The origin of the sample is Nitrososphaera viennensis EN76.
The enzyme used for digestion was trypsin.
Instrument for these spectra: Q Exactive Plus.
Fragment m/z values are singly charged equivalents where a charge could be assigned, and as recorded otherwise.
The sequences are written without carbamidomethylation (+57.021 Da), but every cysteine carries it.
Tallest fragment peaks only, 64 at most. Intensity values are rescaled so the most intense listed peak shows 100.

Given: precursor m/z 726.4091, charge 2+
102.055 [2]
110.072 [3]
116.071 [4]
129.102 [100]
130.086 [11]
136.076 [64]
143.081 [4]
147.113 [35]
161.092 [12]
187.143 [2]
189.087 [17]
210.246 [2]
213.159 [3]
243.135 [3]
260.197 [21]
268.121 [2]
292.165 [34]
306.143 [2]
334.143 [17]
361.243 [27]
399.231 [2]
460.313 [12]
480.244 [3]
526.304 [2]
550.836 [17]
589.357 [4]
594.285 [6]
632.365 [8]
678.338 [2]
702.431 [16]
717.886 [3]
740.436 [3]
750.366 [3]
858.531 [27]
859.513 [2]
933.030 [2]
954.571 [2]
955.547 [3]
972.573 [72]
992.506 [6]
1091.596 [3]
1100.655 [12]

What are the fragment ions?
imm. E at 102.055; y1-H2O at 129.102; y1-NH3 at 130.086; imm. Y at 136.076; y1 at 147.113; a2 at 161.092; b2 at 189.087; VL internal at 213.159; LE internal at 243.135; y2 at 260.197; YK internal at 292.165; b3-H2O at 334.143; y3 at 361.243; y4 at 460.313; b4 at 480.244; y10(2+) at 550.836; y5 at 589.357; b5 at 594.285; y11(2+) at 632.365; y6 at 702.431; parent-NH3(2+) at 717.886; y8 at 858.531; y9-H2O at 954.571; y9-NH3 at 955.547; y9 at 972.573; b9 at 992.506; y10 at 1100.655

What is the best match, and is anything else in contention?
STYKNGVLEVTLK (99%)

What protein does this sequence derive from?
Heat shock protein Hsp20 (hsp20-4, A0A060HNB5), residues 167 to 179.